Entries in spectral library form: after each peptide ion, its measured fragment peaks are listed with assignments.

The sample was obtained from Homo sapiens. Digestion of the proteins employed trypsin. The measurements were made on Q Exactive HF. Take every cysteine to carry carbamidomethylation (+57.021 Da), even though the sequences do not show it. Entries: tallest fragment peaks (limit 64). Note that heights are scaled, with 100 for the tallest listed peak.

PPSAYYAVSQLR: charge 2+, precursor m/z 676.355
110.071/14 112.087/4 [imm(R-NH3)]
116.071/6 120.081/17
126.055/21 128.624/5
129.103/17 130.087/6
136.076/39 [imm(Y)] 139.408/5
147.113/7 157.097/21 [int. PS-CO]
158.092/9 [y1-NH3] 167.082/16 [int. PS-H2O]
167.118/11 [a2] 169.098/10
171.113/5 [int. AV] 175.119/45 [y1]
185.092/27 [int. PS] 185.165/9
195.113/15 [b2] 213.087/6
213.160/8 232.141/12
235.109/4 [int. AY] 238.119/24 [int. PSA-H2O]
256.129/33 [int. PSA] 271.177/6 [y2-NH3]
282.145/15 [b3] 288.204/5 [y2]
289.163/7 316.169/5
322.139/5 [int. SAY] 325.188/10 [a4]
353.183/17 [b4] 391.199/18
419.193/15 [int. PSAY] 488.251/13 [a5]
503.296/21 [y4] 516.246/11 [b5]
550.949/5 554.262/8
582.253/5 [int. PSAYY] 602.364/27 [y5]
627.827/27 [y11++] 637.340/5
651.316/6 [a6] 653.288/7
658.336/5 659.314/12
667.345/9 [precursor-H2O++] 673.401/63 [y6]
679.309/5 [b6] 750.347/9 [b7]
836.463/95 [y7] 849.412/7 [b8]
999.527/66 [y8] 1070.564/53 [y9]
1139.585/6 [y10-H2O] 1157.597/98 [y10]
1167.602/6 1168.589/4
1237.640/5 1254.650/100 [y11]
P(correct): 0.99

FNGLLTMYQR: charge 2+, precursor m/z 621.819
110.071/11 115.087/4
120.081/100 [imm(F)] 129.102/24
130.087/5 131.081/7
136.076/22 [imm(Y)] 143.119/6
147.113/9 157.133/9
158.093/5 [y1-NH3] 159.077/7
159.093/8 165.103/6
172.072/6 [int. NG] 173.128/7
175.089/5 175.119/35 [y1]
183.114/4 185.129/6
186.124/4 187.090/4
199.181/4 201.123/11
212.104/5 213.087/5
215.140/4 [int. LT] 217.098/17
218.151/4 234.124/5 [a2]
245.095/14 [b2-NH3] 262.119/23 [b2]
285.156/8 [int. NGL] 286.151/7 [y2-NH3]
288.204/4 290.115/8
301.131/5 [b3-H2O] 302.114/4 [b3-NH3]
303.178/5 [y2] 319.140/37 [b3]
333.193/4 369.196/4
386.216/4 387.203/29
404.229/5 449.215/5 [y3-NH3]
466.240/11 [y3] 545.305/7 [b5]
597.283/19 [y4] 658.395/12
681.322/4 687.412/4
698.329/64 [y5] 793.411/5 [y6-H2O]
811.414/73 [y6] 821.450/23
924.495/11 [y7] 925.511/5
930.494/4 952.495/14
981.521/41 [y8] 1060.532/5
1083.535/6 1095.555/10 [y9]
P(correct): 0.99

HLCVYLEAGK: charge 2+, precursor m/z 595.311
110.071/100 [imm(H)] 115.087/8
120.081/13 129.102/63 [y1-H2O]
130.087/25 [y1-NH3] 136.076/57 [imm(Y)]
141.102/9 147.113/41 [y1]
175.119/13 181.061/9
185.092/11 186.124/13 [y2-H2O]
193.109/22 198.087/9
204.135/41 [y2] 223.156/51 [a2]
225.099/11 236.067/10
249.160/64 251.151/38 [b2]
253.093/34 260.106/10
265.094/9 275.172/25 [y3]
277.155/47 302.163/11
322.115/9 340.124/8
352.126/12 386.205/8 [y4-H2O]
404.214/10 [y4] 422.233/32
423.168/9 [int. CVY] 438.241/20
448.225/9 485.115/9
510.250/11 [b4] 517.299/8 [y5]
538.833/7 578.830/8
587.348/15 587.834/12
659.374/18 673.313/13 [b5]
680.350/11 704.401/8
727.484/10 739.486/12
746.405/29 786.401/9 [b6]
809.380/14 840.572/9
843.459/58 852.570/10
875.473/11 910.582/11
914.496/28 915.486/12
916.444/8 922.594/8
927.603/16 939.602/19
940.458/18 1053.550/12
P(correct): 0.90

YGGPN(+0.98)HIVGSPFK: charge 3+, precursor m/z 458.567
110.072/8 [imm(H)] 119.050/8
120.081/17 [imm(F)] 127.087/3
129.103/20 [y1-H2O] 130.087/15 [y1-NH3]
136.076/100 [imm(Y)] 147.045/10
147.113/27 [y1] 148.076/3
156.078/3 157.134/3
158.093/3 159.093/3
169.061/3 169.098/3
173.056/4 173.129/3
175.119/14 187.145/4
193.098/4 [a2] 199.181/3
201.124/3 213.088/3 [int. PN(+0.98)]
215.140/6 217.101/3
217.134/4 [int. PF-CO] 221.094/6 [b2]
243.136/3 245.130/3 [int. PF]
249.160/11 260.197/5
271.179/4 277.155/6 [y2-NH3]
283.105/9 294.181/4 [y2]
350.148/3 [int. PN(+0.98)H] 368.195/3
373.284/3 391.235/9 [y3]
442.755/5 [y8++] 464.191/3
502.330/3 503.328/4
527.295/13 535.289/6 [y5]
539.793/3 [y10-H2O++] 548.797/5 [y10++]
549.290/3 560.316/4
577.284/4 590.305/4
591.311/4 606.322/3
634.358/10 [y6] 640.378/7
673.404/4 747.440/12 [y7]
802.400/3 803.441/3
804.454/3 820.403/4
884.511/3 999.528/4 [y9]
P(correct): 0.99